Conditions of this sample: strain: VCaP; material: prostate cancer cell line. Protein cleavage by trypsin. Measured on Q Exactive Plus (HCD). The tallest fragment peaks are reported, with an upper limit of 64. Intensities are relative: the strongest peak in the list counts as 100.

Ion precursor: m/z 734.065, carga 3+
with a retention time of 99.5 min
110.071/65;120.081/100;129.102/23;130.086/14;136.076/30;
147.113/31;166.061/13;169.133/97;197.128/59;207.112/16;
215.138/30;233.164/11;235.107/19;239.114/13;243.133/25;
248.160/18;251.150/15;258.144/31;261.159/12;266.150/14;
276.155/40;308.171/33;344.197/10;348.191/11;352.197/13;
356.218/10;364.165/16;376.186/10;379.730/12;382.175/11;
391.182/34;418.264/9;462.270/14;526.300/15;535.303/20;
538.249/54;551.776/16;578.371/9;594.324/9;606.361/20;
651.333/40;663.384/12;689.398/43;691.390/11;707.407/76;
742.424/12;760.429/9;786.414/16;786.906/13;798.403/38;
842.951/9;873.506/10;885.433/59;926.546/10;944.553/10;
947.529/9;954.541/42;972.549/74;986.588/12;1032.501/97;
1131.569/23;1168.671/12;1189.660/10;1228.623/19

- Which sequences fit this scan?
  #1 ELILHTPPAPVFSFLFDEK: 0.99

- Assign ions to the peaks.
  147.113 -> y1, 276.155 -> y2, 391.182 -> y3, 538.249 -> y4, 651.333 -> y5, 798.403 -> y6, 885.433 -> y7, 1032.501 -> y8, 1131.569 -> y9, 1228.623 -> y10, 243.133 -> b2, 356.218 -> b3, 606.361 -> b5, 707.407 -> b6, 972.549 -> b9, 535.303 -> b10(2+), 1168.671 -> b11, 129.102 -> y1-18, 130.086 -> y1-17, 258.144 -> y2-18, 689.398 -> b6-18, 954.541 -> b9-18, 526.300 -> b10-18(2+), 215.138 -> a2, 944.553 -> a9, 169.133 -> int. PV-28, 197.128 -> int. PV, 207.112 -> int. FS-28, 233.164 -> int. FL-28, 235.107 -> int. FS, 239.114 -> int. HT, 251.150 -> int. LH, 261.159 -> int. FL, 266.150 -> int. PPA, 344.197 -> int. PVF, 348.191 -> int. SFL, 352.197 -> int. LHT, 364.165 -> int. FSF-18, 376.186 -> int. LFD, 382.175 -> int. FSF, 462.270 -> int. PPAPV, 110.071 -> immonium H, 120.081 -> immonium F

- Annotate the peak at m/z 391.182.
  m/z: 391.182 | Ion: y3 | Description: the last 3 residues (DEK), charge 1+

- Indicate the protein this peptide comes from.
  E3 ubiquitin-protein ligase TRIM36 (TRIM36, Q9NQ86), residues 502 to 520.

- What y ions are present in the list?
  y1, y2, y3, y4, y5, y6, y7, y8, y9 and y10.